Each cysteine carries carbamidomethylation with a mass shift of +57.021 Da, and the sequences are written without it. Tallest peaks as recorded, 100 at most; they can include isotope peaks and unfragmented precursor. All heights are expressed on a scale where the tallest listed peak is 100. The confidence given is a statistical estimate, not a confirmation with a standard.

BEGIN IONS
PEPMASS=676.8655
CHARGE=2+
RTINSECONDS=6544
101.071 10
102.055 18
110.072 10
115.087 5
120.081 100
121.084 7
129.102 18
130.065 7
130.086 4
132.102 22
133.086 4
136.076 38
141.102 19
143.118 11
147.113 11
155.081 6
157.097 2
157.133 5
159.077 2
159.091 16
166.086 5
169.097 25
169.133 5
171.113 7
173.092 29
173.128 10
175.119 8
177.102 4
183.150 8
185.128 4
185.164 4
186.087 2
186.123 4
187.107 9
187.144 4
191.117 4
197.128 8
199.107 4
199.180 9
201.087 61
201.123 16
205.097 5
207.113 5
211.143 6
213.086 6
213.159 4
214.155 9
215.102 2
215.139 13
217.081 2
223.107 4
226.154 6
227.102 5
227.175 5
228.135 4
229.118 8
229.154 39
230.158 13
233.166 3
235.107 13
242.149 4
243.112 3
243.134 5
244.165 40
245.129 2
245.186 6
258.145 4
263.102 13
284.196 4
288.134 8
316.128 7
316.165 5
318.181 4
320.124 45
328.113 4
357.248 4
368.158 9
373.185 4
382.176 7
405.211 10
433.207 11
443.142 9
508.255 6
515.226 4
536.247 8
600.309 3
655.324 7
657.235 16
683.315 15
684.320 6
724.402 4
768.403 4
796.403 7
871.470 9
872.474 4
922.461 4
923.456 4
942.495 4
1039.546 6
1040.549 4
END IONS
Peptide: AELPAFGYFIPK
ID confidence: 0.99
PTMs: none | Formula: C68H97N13O16 | Calculated mass: 1351.7176 Da | Precursor error: -0.9 ppm | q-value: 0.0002 | From protein: Apolipoprotein B-100 (apoba, A0A8N7T7N7)
Fragment annotation:
- 102.055: Imm-E
- 120.081: Imm-F
- 121.084: Imm-F M+1
- 129.102: y1-H2O+
- 130.086: y1-NH3+
- 136.076: Imm-Y
- 147.113: y1+
- 173.092: a2+
- 201.087: b2+
- 226.154: y2-H2O+
- 244.165: y2+
- 316.165: internal PAF
- 357.248: y3+
- 368.158: internal FGY
- 373.185: internal PAFG
- 515.226: internal FGYF
- 536.247: internal PAFGY
- 683.315: internal PAFGYF
- 684.320: internal PAFGYF M+1
- 724.402: y6+
- 871.470: y7+
- 872.474: y7+ M+1

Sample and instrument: The sample was sourced from Danio rerio. Recorded for this sample: material: whole larvae; time: 6 days post fertilization. Proteolysis: trypsin. Instrument = Q Exactive.